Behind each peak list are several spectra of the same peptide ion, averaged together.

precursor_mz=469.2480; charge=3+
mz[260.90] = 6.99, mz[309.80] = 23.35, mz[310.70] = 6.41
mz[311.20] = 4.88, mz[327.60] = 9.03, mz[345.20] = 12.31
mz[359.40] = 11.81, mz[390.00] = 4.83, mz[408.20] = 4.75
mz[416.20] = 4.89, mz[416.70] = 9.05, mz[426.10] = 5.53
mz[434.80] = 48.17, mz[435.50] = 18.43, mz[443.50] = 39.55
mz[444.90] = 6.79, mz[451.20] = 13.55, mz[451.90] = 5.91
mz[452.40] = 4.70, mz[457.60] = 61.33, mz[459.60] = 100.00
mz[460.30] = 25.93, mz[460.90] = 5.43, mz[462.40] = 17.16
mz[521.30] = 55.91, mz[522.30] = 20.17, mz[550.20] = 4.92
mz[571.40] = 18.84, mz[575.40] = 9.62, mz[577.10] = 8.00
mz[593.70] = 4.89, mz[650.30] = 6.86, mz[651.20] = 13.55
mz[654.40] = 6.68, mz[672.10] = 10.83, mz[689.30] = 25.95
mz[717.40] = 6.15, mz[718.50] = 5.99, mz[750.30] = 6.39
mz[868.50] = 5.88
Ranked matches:
1) HVNGLPVNGQNTR | very strong
Modified residues: none
Calculated mass: 1404.7222 Da
Explained intensity: 34%
Protein's organism: Schizosaccharomyces pombe
Residues the ladder does not order: H1-G4, Q10-R13
Ions assigned: 309.80 = b6 2+; 345.20 = y6 2+; 359.40 = b7 2+; 408.20 = b4; 416.70 = b8 2+; 443.50 = y8 2+; 444.90 = b9 2+; 521.30 = b5; 522.30 = b5 13C; 575.40 = y5; 689.30 = y6; 717.40 = b7

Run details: Taxon: Schizosaccharomyces pombe. Precursor fragmentation: CID. The fragment scans are low resolution (about ±0.5 m/z).